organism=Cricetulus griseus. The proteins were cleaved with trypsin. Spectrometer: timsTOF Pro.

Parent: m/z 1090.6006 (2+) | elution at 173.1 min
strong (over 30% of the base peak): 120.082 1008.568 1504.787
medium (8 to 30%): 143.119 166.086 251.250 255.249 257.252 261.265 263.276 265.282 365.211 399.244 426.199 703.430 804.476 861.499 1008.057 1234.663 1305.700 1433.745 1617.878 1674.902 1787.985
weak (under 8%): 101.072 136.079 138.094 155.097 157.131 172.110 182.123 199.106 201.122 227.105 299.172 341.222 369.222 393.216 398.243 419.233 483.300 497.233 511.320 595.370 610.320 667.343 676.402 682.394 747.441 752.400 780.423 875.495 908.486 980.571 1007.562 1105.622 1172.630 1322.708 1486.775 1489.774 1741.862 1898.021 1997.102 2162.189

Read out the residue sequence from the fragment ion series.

The uncharged mass of the precursor at m/z 1090.6006 (2+) is 2179.187 Da.

y ions, from the C-terminus, starting at water plus a proton (19.018):
y1 166.086: +147.068 = F
y3 393.216: +227.130 = a gap that fits A + R, or L/I + N, or Q + V (order open)
y 676.402: +283.186 = a gap, left open
y 747.441: +71.039 = A
y 875.495: +128.054 = Q
y 1172.630: +297.135 = a gap, left open
MH+ - last y ion: 1007.56 = a gap, left open

b ions in order from the N-terminus, measured from a proton (1.007):
b 703.430: +702.423 = a gap, left open
b 804.476: +101.046 = T
b 861.499: +57.023 = G
b 1008.568: +147.069 = F
b 1105.622: +97.054 = P
b 1234.663: +129.041 = E
b 1305.700: +71.037 = A
b 1504.787: +199.087 = a gap that fits A + Q (order open)
b 1617.878: +113.091 = L/I
b 1674.902: +57.024 = G
b 1787.985: +113.083 = L/I
Last b ion to MH+ minus water: 374.20 = a gap, left open

What the steps support is [702.423]TGFPEAQALGL[227.130]F; they leave the rest open. L is written for L/I.

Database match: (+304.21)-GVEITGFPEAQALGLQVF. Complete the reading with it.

702.423: (+304.21)-GVEI, 702.424 by calculation
227.130: QV, 227.127 by calculation
Calculated mass 2179.185 Da; observed 2179.187 Da.

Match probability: 99%
Peak identities:
b12 1504.787
b7 1008.568
Imm-F 120.082
b14 1674.902
b10 1305.700
b6 861.499
b13 1617.878
y1 166.086
b5 804.476
int PEAQ 426.199
b4 703.430
b9 1234.663
b15 1787.985
int PEAQAL 610.320
a7 980.571
b17-H2O 1997.102
int GLQ 299.172
Imm-Q 101.072
int PEAQA 497.233
b12-H2O 1486.775
y11 1172.630
y3 393.216
b8 1105.622
y6 676.402
b16-H2O 1898.021
y8 875.495
y7 747.441